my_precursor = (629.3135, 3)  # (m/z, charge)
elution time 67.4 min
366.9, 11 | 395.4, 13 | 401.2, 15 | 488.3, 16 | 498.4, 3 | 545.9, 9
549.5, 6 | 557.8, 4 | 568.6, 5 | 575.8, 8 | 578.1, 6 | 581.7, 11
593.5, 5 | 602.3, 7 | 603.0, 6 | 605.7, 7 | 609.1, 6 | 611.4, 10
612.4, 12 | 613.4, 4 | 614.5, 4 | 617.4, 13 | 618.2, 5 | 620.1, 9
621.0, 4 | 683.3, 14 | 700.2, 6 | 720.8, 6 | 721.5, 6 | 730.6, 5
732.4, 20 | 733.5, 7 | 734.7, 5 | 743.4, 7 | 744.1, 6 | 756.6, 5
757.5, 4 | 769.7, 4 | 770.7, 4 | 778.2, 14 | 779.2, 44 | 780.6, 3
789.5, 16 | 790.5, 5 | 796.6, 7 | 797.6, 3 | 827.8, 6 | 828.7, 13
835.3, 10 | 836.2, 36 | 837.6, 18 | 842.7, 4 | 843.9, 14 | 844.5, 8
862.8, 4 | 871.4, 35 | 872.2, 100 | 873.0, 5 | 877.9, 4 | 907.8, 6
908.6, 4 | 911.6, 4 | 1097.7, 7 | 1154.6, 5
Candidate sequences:
  IVDVANALDGEGPFSPER | firm
PTMs: none; Theoretical neutral mass: 1884.9218 Da; Explained intensity: 35%; Bond coverage: 11 of 17; Protein: Probable butyrate kinase (buk, Q18CK3); Observed mass: 1884.919 Da
Peak assignments: 401.2 is y3 +PER | 488.3 is y4 +S | 732.4 is y6 +PF | 366.9 is y6++ | 789.5 is y7 +G | 395.4 is y7++ | 545.9 is y10++ +DGE | 602.3 is y11++ +L | 730.6 is y14++ +ANA | 837.6 is y16++ +DV | 498.4 is b5 | 612.4 is b6 +N | 683.3 is b7 +A | 796.6 is b8 +L | 911.6 is b9 +D | 1097.7 is b11 +GE | 1154.6 is b12 +G | 743.4 is b15++ +PFS | 828.7 is y16-H2O++ | 617.4 is b13-H2O++ or y5-H2O | 613.4 is b6 13C | 733.5 is y6 13C | 790.5 is y7 13C | 797.6 is b8 13C

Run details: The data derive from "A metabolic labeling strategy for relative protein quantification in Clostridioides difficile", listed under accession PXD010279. The sample was obtained from Clostridioides difficile 630. Cytosolic protein from sonicated cells, 14N sample mixed 1:1 with 15N heavy standard, SDS-PAGE with 10 gel slices, in-gel trypsin digestion, iRT peptides; nanoLC C18 80 min gradient, LTQ Orbitrap Velos Pro, top-20 DDA. Digestion of the proteins employed trypsin. Acquisition: CID on LTQ Orbitrap Velos. Fragment m/z values are accurate only to about 0.5.